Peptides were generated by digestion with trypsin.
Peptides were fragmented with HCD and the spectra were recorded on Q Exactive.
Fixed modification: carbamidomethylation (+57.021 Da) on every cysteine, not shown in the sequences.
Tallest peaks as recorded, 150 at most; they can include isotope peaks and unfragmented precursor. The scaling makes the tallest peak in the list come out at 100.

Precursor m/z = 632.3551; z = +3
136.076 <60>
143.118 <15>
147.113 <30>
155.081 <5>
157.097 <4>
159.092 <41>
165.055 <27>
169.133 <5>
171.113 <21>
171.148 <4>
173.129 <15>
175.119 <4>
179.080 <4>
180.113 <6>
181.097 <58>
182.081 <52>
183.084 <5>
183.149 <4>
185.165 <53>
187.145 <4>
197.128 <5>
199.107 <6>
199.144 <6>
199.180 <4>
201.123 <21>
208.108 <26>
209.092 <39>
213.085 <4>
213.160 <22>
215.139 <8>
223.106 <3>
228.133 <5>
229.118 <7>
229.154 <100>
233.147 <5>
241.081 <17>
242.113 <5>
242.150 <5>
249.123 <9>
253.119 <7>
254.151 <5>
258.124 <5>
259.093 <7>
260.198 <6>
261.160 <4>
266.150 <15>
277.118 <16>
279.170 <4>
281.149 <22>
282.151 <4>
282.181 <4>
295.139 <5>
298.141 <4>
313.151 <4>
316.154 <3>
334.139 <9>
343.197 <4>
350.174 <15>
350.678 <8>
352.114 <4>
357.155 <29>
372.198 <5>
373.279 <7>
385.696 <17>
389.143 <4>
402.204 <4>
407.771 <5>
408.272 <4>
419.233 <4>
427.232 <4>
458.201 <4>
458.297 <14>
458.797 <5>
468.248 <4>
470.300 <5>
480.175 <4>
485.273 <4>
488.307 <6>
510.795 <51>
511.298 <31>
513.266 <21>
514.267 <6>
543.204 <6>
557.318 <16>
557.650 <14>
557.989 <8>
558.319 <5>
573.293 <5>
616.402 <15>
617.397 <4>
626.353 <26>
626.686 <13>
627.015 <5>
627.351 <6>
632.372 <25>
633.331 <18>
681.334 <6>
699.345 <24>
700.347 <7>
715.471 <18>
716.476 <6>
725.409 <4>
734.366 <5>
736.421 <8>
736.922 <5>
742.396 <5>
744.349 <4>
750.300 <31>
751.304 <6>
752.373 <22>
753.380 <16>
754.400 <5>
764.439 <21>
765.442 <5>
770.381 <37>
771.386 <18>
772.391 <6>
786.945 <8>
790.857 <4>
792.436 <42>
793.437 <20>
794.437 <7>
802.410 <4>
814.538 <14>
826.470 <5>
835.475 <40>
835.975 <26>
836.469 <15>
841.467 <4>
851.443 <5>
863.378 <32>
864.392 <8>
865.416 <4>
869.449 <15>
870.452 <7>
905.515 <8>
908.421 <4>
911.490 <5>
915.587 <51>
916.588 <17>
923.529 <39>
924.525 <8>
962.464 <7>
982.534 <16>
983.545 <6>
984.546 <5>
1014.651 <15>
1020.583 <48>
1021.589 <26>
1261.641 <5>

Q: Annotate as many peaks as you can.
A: 147.11 [y1 +K], 260.20 [y2 +L], 373.28 [y3 +L], 187.15 [y3²⁺], 488.31 [y4 +D], 616.40 [y5 +K], 715.47 [y6 +V], 814.54 [y7 +V], 407.77 [y7²⁺], 915.59 [y8 +T], 458.30 [y8²⁺], 1014.65 [y9 +V], 736.42 [y13²⁺], 786.95 [y14²⁺ +T], 835.48 [y15²⁺ +P], 557.32 [y15³⁺], 470.30 [y4-H2O], 826.47 [y15-H2O²⁺], 208.11 [b2-H2O], 209.09 [b2-NH3], 750.30 [b7-H2O], 962.46 [b9-H2O], 1261.64 [b12-H2O], 626.35 [precursor-H2O³⁺], 295.14 [PTN-H2O internal], 313.15 [PTN internal], 343.20 [VKD internal], 543.20 [PTNDD internal], 408.27 [y7²⁺+i], 458.80 [y8²⁺+i], 557.65 [y15³⁺+i], 557.99 [y15³⁺+2i], 558.32 [y15³⁺+3i], 626.69 [precursor-H2O³⁺+i], 627.02 [precursor-H2O³⁺+2i], 627.35 [precursor-H2O³⁺+3i], 716.48 [y6+i], 736.92 [y13²⁺+i], 751.30 [b7-H2O+i], 835.98 [y15²⁺+i], 916.59 [y8+i]

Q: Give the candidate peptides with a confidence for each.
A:
1) QPPTNDDLVTVVKDLLK, 0.99